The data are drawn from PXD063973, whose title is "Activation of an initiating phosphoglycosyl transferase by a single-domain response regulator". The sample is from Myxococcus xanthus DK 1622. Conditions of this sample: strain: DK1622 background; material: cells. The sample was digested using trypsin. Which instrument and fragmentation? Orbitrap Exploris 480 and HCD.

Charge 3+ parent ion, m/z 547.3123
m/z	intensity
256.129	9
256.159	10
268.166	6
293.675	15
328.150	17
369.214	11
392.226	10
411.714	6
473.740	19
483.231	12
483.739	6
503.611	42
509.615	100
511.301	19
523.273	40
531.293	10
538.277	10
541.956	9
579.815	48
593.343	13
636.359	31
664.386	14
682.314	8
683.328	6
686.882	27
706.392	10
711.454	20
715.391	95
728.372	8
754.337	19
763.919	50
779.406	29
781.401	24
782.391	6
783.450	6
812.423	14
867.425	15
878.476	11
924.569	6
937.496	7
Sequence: LPGTLLVSGSEAPSRR
Est. probability: 0.90
Elemental formula: C70H122N22O23 | Calculated monoisotopic mass: 1638.9053 Da | Mass error: +5.9 ppm | Intensity explained: 57% | Cleavages seen: 8 of 15 | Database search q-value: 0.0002 | Protein: Thioesterase (MXAN_4290, Q1D4F8) | Protein positions: 120-135 | Taxon: Myxococcus xanthus | Termini: one end was not made by the enzyme | Order not shown by the fragments: P2-G3, S8-S10, A12-R16
Peak labels: y5++ 293.675; y6+ 715.391; y9++ 473.740; y10++ 523.273; y11++ 579.815; y12++ 636.359; y13++ 686.882; y15++ 763.919; y15+++ 509.615; b3+ 268.166; b4+ 369.214; y14-H2O++ 706.392; internal PGT 256.129